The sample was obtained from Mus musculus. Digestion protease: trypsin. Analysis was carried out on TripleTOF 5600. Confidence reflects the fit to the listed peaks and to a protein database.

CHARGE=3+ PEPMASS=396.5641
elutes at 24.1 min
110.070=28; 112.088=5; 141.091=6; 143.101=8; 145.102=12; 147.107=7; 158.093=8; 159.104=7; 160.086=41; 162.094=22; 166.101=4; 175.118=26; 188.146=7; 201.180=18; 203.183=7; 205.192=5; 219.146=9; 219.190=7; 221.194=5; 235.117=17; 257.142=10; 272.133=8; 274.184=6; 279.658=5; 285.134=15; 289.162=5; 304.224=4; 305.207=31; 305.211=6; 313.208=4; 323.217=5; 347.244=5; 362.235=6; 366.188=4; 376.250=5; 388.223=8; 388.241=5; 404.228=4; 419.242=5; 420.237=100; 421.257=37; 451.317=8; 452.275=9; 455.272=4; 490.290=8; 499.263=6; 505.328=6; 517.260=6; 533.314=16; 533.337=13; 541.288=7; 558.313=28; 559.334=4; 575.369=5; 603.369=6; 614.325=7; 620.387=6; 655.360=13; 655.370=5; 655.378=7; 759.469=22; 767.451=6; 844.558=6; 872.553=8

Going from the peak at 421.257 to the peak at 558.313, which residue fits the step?
Observed difference: 137.056. Matching residue: histidine (H). Residue mass: 137.059.

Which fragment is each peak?
ion	m/z
y1 +R	175.12
y2 +V	274.18
y3 +F	421.26
y4 +H	558.31
y4^2+	279.66
y5 +P	655.37
b1 +[+304.2054]-D	420.24
b2 +L	533.31
y1-NH3	158.09
y3-NH3	404.23
y4-NH3	541.29
a2	505.33
immonium H	110.07
immonium R-NH3	112.09
tag ion	305.21

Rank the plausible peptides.
#1 [+304.2054]-DLPHFVR (prob. 0.99)